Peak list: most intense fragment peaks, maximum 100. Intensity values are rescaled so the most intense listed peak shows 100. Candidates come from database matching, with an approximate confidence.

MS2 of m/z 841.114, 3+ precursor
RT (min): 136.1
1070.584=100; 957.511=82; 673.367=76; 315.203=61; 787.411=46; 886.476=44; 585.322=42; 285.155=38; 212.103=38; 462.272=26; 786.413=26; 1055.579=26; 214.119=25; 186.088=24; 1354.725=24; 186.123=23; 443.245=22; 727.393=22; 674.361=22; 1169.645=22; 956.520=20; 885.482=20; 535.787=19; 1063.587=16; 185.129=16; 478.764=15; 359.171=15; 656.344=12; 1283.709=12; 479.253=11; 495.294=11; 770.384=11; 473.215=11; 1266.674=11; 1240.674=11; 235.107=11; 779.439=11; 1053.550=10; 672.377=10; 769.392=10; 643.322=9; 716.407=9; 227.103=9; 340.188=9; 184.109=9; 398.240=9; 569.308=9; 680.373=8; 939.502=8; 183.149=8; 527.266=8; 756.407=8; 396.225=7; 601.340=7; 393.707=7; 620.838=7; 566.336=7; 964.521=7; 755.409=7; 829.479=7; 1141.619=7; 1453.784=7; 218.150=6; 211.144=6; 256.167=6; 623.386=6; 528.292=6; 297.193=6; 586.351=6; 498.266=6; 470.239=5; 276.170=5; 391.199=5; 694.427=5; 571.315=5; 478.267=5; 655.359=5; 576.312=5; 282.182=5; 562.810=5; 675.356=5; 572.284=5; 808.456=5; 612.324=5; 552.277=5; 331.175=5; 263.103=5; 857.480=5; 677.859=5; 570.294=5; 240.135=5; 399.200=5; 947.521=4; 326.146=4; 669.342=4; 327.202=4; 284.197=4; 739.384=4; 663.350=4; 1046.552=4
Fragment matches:
b10: 1070.584
y10^2: 585.322
y9: 1055.579
y10: 1169.645
b10^2: 535.787
b6: 656.344
b9^2: 479.253
y11: 1266.674
b10-NH3: 1053.550
y6: 716.407
int(PEI): 340.188
int(LANP): 396.225
b7: 755.409
y7: 829.479
b11: 1141.619
int(ALA): 256.167
y9^2: 528.292
b9-H2O^2: 470.239
b11^2: 571.315
y10-H2O^2: 576.312
int(NPN): 326.146
Putative IDs:
1. MADKPLVMALANPNPEIMPELVK (good, 90%)
Elemental formula: C112H189N27O32S3; Calculated mass: 2520.3154 Da; Share of listed intensity explained: 23%; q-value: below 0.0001; Species: Cupriavidus metallidurans; Measured neutral mass: 2520.320 Da; Residues whose order the peaks leave open: M1-L6, M8-A9, P15-E16, M18-K23
Probably mixed in: DFKPIANVANVANVIAVNPNFPAK (3+), giving y2 218.150, b2 263.103, y3 315.203, b3 391.199, y4 462.272, b5 601.340, b6 672.377, y6 673.367, b7 786.413, y7 787.411, b8 885.482, y8 886.476, b9 956.520, b12 1240.674, y12 1283.709, b13 1354.725, b14 1453.784

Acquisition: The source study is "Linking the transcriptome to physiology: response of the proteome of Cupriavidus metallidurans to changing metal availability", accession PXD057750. Sample organism: Cupriavidus metallidurans CH34. Sample details: medium: Tris-buffered mineral salt medium with sodium gluconate. Proteins were proteolysed with trypsin. MS instrument: Orbitrap Exploris 480 | fragmentation: HCD.